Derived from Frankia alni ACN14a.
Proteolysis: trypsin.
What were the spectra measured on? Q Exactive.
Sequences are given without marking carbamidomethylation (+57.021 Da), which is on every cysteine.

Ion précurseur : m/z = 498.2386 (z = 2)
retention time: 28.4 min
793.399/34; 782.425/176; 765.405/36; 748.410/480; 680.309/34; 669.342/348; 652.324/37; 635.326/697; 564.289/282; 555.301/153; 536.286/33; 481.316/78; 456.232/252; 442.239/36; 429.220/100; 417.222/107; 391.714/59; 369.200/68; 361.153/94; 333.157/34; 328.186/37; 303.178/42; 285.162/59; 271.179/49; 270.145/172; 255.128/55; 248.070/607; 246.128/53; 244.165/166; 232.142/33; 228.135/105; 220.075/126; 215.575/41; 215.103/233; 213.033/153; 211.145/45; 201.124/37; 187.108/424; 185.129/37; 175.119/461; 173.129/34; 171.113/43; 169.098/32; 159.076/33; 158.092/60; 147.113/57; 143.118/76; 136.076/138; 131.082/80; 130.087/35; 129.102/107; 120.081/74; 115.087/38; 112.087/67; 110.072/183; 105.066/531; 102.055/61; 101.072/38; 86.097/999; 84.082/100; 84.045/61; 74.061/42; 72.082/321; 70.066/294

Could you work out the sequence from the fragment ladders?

The uncharged mass of the precursor at m/z 498.2386 (2+) is 994.463 Da.

The y series is read from the C-terminus and starts from water plus a proton (19.018):
y1 175.119: +156.101 = R
y2 232.142: +57.023 = G
y3 303.178: +71.036 = A
y4 417.222: +114.044 = N
y5 564.289: +147.067 = F
y6 635.326: +71.037 = A
y7 748.410: +113.084 = L/I
MH+ - last y ion: 247.06 = a gap (could be C(+57.02) + S, in either order)

b series, N-terminal end first, starting from the mass of a proton (1.007):
b2 248.070: +247.063 = a gap (could be C(+57.02) + S, in either order)
b3 361.153: +113.083 = L/I

Result: [247.063 Da]LAFNAGR, incomplete where a mass is shown. Each L may be isoleucine.

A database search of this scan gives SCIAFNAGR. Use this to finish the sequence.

247.063 = SC[Carbamidomethyl] (calculated 247.063)
The peptide's calculated mass is 994.465 Da.

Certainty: 0.99
Peaks accounted for: 86.097: immonium L/I, 112.087: immonium R-NH3, 120.081: immonium F, 158.092: y1-NH3, 175.119: y1, 185.129: int. IA, 220.075: a2, 232.142: y2, 248.070: b2, 303.178: y3, 333.157: a3, 361.153: b3, 417.222: y4, 564.289: y5, 635.326: y6, 748.410: y7